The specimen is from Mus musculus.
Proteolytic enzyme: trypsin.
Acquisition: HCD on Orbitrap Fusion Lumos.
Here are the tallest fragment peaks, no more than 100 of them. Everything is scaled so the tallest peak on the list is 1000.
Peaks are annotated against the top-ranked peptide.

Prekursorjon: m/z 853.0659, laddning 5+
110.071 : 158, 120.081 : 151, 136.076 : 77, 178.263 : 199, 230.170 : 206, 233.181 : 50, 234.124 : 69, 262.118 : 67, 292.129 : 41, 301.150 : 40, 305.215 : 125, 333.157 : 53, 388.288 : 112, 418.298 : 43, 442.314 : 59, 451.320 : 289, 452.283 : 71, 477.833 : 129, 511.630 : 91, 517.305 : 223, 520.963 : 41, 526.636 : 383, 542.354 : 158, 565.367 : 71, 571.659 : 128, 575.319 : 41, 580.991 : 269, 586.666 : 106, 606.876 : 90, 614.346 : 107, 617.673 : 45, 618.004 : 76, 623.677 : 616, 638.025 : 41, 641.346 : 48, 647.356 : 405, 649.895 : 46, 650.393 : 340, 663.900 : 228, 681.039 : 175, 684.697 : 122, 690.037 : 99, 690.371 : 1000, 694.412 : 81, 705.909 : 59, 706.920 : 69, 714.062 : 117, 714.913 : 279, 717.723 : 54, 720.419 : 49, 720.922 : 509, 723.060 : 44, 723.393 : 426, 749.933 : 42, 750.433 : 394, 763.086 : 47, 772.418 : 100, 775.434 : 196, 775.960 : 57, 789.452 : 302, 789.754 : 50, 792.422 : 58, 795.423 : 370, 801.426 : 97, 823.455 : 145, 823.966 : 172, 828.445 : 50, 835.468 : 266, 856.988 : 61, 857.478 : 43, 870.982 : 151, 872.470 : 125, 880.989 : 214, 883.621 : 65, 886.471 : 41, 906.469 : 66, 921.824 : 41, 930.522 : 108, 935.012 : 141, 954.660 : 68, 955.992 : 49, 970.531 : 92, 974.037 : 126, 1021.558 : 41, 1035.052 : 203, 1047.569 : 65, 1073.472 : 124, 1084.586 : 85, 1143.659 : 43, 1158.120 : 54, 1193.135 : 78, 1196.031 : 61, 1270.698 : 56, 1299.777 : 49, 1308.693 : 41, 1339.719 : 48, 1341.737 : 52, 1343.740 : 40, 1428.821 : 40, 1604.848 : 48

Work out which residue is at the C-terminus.
Lysine, K.

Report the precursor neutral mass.
M = (m/z − 1.00728) × 5 = 4260.293 Da.

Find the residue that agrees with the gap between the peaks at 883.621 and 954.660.
A residue mass of 71.037, that of alanine (A), matches the observed gap of 71.039.

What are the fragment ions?
y1 +K(+304.21) 451.320; y2 +K(+304.21) 883.621; y2^2 442.314; y3 +A 954.660; y3^2 477.833; y4^2 +E 542.354; y5^2 +E 606.876; y6 +S 1299.777; y6^2 650.393; y7 +E 1428.821; y7^2 714.913; y8^2 +A 750.433; y9^2 +F 823.966; y10^2 +N 880.989; y11^2 +V 930.522; y12^2 +S 974.037; y13^2 +F 1047.569; b1 +(+304.21)-F 452.283; b2 +L 565.367; b3 +E 694.412; b4 +E 823.455; b6^2 +AK(+304.21) 663.900; b7^2 +N 720.922; b8^2 +H 789.452; b8^3 526.636; b9^2 +Y 870.982; b9^3 580.991; b10^2 +Q 935.012; b10^3 623.677; b11^2 +A 970.531; b11^3 647.356; b12^2 +E 1035.052; b12^3 690.371; b13^2 +V 1084.586; b13^3 723.393; b14^2 +F 1158.120; b14^3 772.418; b15^3 +S 801.426; b17^3 +VN 872.470; y7-H2O^2 705.909; internal NF-CO 234.124; internal NF 262.118; internal YQ 292.129; internal SVN 301.150; internal NFA 333.157; immonium H 110.071; immonium F 120.081; immonium Y 136.076; cleaved tag 305.215

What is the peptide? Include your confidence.
  (+304.21)-FLEEAK(+304.21)NHYQAEVFSVNFAESEEAK(+304.21)K(+304.21) (0.99)

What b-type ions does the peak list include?
b1, b2, b3, b4, b6, b7, b8, b9, b10, b11, b12, b13, b14, b15 and b17.

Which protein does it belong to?
Alpha-1-antitrypsin 1-1 (Serpina1a, P07758), residues 148 to 173 (other genes whose proteins hold it: 4).

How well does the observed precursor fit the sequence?
The computed m/z is 853.0643; the error is therefore +1.9 ppm.

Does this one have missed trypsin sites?
2 left uncut: after K6 and K25.